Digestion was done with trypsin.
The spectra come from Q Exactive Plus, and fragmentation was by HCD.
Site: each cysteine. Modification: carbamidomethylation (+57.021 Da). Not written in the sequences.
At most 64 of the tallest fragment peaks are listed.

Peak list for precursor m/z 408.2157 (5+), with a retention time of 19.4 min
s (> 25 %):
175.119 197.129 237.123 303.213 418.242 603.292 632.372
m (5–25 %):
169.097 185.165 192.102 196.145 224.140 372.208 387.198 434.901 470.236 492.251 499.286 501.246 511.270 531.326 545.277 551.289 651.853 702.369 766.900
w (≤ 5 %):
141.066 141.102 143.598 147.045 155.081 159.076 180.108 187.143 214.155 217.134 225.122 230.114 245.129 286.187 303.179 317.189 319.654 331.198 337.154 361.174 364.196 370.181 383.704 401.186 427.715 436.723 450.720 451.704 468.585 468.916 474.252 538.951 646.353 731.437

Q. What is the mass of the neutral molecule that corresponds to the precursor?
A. It comes to 2036.042 Da, via (m/z − 1.00728) × 5.

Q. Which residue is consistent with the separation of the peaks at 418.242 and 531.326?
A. The match is leucine or isoleucine (L/I): gap 113.084, residue mass 113.084.

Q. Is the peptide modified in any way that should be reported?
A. None.

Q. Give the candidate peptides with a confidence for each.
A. QLYTGATHRDYVTLDKR
Estimated confidence: confident

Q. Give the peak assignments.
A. {"y2": 303.213, "y1": 175.119, "y5": 632.372, "y3": 418.242, "b2-18": 224.140, "y11^2": 702.369, "y13^3": 511.270, "y4": 531.326, "b3-18": 387.198, "y10^2": 651.853, "y10^3": 434.901, "b5-18": 545.277, "b8^2": 436.723, "TGA internal": 230.114, "y6": 731.437, "TG-18 internal": 141.066, "TG internal": 159.076, "b2-17": 225.122, "y11^3 M+1": 468.916, "a2": 214.155, "y11^3": 468.585, "y2-17^2": 143.598, "b8-18^2": 427.715, "y2-17": 286.187}

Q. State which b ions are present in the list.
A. b8.